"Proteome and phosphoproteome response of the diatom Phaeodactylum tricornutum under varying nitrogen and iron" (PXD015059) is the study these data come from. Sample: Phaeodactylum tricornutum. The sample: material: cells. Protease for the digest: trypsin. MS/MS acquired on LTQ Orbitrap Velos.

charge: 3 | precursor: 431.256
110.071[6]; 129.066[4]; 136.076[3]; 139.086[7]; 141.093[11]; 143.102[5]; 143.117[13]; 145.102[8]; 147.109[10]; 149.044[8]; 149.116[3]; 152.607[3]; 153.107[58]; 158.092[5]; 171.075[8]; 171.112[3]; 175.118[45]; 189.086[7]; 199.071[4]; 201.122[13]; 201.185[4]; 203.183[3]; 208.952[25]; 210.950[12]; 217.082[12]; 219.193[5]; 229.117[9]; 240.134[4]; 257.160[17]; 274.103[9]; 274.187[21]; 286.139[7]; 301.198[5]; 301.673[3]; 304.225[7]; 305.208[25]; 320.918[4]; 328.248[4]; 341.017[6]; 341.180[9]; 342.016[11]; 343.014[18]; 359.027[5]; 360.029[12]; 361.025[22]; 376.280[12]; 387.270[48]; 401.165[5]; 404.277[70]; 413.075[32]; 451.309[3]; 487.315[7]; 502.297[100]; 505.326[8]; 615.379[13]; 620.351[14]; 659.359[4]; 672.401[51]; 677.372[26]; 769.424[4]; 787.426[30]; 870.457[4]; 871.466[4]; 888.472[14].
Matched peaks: int GL-CO (143.12) | y1-NH3 (158.09) | int GL (171.11) | y1 (175.12) | int TD-CO (189.09) | int TD-H2O (199.07) | int LD-CO (201.12) | int TD (217.08) | int LD (229.12) | y2-NH3 (257.16) | int TDG (274.10) | y2 (274.19) | int DGL (286.14) | a1 (376.28) | y3 (387.27) | int DGLD (401.17) | b1 (404.28) | b2-H2O (487.32) | y4 (502.30) | b2 (505.33) | y5 (615.38) | b3 (620.35) | b4-H2O (659.36) | y6 (672.40) | b4 (677.37) | y7-H2O (769.42) | y7 (787.43) | y8-H2O (870.46) | y8-H2O iso1 (871.47) | y8 (888.47)
Suggested sequence: (itraq8)-VTDGLDIVR
Confidence: 99%
PTMs: an iTRAQ 8-plex tag on the N-terminus
Calculated monoisotopic mass: 1290.7450 Da
Bonds covered: 8 of 8
From protein: Peptidyl-prolyl cis-trans isomerase (PHATRDRAFT_44585, B7FUK7)
Protein's organism: Phaeodactylum tricornutum